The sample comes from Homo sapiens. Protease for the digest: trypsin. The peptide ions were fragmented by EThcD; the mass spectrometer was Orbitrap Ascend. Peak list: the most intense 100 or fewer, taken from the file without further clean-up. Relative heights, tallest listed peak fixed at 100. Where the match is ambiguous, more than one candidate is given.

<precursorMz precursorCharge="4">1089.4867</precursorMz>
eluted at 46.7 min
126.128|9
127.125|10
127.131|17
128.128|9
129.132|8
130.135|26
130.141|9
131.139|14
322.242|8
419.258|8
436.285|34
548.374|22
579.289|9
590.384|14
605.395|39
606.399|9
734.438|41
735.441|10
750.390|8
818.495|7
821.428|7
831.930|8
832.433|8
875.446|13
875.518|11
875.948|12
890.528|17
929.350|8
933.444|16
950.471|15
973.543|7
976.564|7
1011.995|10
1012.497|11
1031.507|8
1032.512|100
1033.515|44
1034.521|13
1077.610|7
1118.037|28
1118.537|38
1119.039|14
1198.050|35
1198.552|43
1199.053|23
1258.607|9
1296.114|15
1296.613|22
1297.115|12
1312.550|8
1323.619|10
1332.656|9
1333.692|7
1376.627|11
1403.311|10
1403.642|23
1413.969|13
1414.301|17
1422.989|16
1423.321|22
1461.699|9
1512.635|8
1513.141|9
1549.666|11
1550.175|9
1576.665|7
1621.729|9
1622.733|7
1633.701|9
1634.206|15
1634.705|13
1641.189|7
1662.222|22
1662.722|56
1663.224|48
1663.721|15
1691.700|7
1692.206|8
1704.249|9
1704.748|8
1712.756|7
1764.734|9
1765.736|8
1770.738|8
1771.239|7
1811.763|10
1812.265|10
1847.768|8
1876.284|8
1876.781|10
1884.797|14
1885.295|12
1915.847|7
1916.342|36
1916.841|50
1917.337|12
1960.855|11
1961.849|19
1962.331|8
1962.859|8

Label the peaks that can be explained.
y2 +PK(+304.21) 548.374
y3 +G 605.395
y4 +E 734.438
y6 +GV 890.528
y13(2+) 831.930
y14(2+) +S 875.446
y17(2+) +GSE 1011.995
y19(2+) +PD 1118.037
y20(2+) +C(+57.02) 1198.050
y22(2+) +PV 1296.114
y28(2+) 1662.222
b1 +(+304.21)-N 419.258
b2 +C(+57.02) 579.289
b6 933.444
b7 +V 1032.512
b9 +PE 1258.607
b13 1764.734
b15 +PV 1960.855
c1 +(+304.21)-N 436.285
c4 +C(+57.02)PG 750.390
c5 +A 821.428
c6 +E 950.471
c10 1332.656
c11 +E 1461.699
c12 +C(+57.02) 1621.729
z3+1 590.384
z5+1 818.495
z6+1 875.518
z7+1 976.564
z8+1 1077.610
reporter 126.128
reporter 127.125
reporter 127.131
reporter 128.128
reporter 129.132
reporter 130.135
reporter 130.141
reporter 131.139
y3 M+1 606.399
y4 M+1 735.441
y13(2+) M+1 832.433
y14(2+) M+1 875.948
y17(2+) M+1 1012.497
b7 M+1 1033.515
b7 M+2 1034.521
y19(2+) M+1 1118.537
y19(2+) M+2 1119.039
y20(2+) M+1 1198.552
y20(2+) M+2 1199.053
y22(2+) M+1 1296.613
y22(2+) M+2 1297.115
c12 M+1 1622.733
y28(2+) M+1 1662.722
y28(2+) M+2 1663.224
y28(2+) M+3 1663.721
b13 M+1 1765.736
b15 M+1 1961.849
b15 M+2 1962.859

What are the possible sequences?
(+304.21)-NC(+57.02)PGAEVPEGEC(+57.02)C(+57.02)PVC(+57.02)PDGSESPTDQETTGVEGPK(+304.21)
Chance of being right: 99%

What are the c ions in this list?
c1, c4, c5, c6, c10, c11 and c12.

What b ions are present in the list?
b1, b2, b6, b7, b9, b13 and b15.